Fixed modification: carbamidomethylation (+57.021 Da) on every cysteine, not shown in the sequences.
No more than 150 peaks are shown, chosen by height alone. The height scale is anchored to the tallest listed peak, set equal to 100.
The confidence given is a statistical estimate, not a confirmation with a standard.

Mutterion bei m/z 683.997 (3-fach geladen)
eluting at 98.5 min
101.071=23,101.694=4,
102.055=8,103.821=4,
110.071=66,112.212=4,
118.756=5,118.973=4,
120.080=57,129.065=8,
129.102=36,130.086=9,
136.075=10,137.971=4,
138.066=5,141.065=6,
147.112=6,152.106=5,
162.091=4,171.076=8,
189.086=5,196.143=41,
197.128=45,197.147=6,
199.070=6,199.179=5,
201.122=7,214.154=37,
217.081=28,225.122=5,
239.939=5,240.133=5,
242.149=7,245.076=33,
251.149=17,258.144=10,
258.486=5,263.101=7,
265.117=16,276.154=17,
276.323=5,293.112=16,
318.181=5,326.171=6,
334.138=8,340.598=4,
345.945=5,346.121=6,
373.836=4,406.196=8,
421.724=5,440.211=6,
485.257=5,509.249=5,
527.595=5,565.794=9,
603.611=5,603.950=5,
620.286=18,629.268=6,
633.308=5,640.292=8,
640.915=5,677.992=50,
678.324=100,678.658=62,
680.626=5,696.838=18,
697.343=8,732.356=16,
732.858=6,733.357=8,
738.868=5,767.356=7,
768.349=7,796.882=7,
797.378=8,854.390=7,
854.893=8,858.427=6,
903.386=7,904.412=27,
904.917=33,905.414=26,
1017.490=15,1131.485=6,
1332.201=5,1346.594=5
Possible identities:
#1 QLTDEAFDILHFSQEEK (confidence 0.99)
Calculated monoisotopic mass: 2048.9691 Da
Observed mass: 2048.969 Da
What each peak is: 678.32: parent-NH3^3 | 110.07: imm(H) | 678.66: parent-NH3^3 iso1 | 120.08: imm(F) | 677.99: parent-H2O^3 | 214.15: a2 | 129.10: y1-H2O | 245.08: internal DE | 904.92: y15^2 | 217.08: internal TD | 904.41: y7 | 905.41: y15^2 iso1 | 101.07: a1 | 620.29: y5 | 696.84: y11^2 | 251.15: internal LH | 276.15: y2 | 732.36: y12^2 | 1017.49: y8 | 258.14: y2-H2O | 130.09: y1-NH3 | 565.79: y9^2 | 733.36: y12^2 iso2 | 697.34: y11^2 iso1 | 854.89: y14^2 iso1 | 102.06: imm(E) | 640.29: b6-H2O | 334.14: internal AFD | 797.38: y13^2 iso1 | 854.39: y14^2 | 767.36: y6 | 263.10: internal FD | 242.15: b2 | 796.88: y13^2 | 147.11: y1 | 346.12: internal TDE | 440.21: b4-H2O | 199.07: internal TD-H2O | 732.86: y12^2 iso1 | 326.17: b3-NH3 | 603.61: y15^3 | 189.09: internal TD-CO | 633.31: b11-H2O^2 | 225.12: b2-NH3 | 603.95: y15^3 iso1 | 509.25: y8^2

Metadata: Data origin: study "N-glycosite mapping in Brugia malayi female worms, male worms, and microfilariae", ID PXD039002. Sample source (organism): Brugia malayi. Recorded for this sample: material: whole worms; time: adult female; treatment: PNGase F deglycosylation in 18O water; extract: total tryptic peptides (no enrichment). Cleaved with trypsin. MS/MS on Q Exactive, fragmentation by HCD.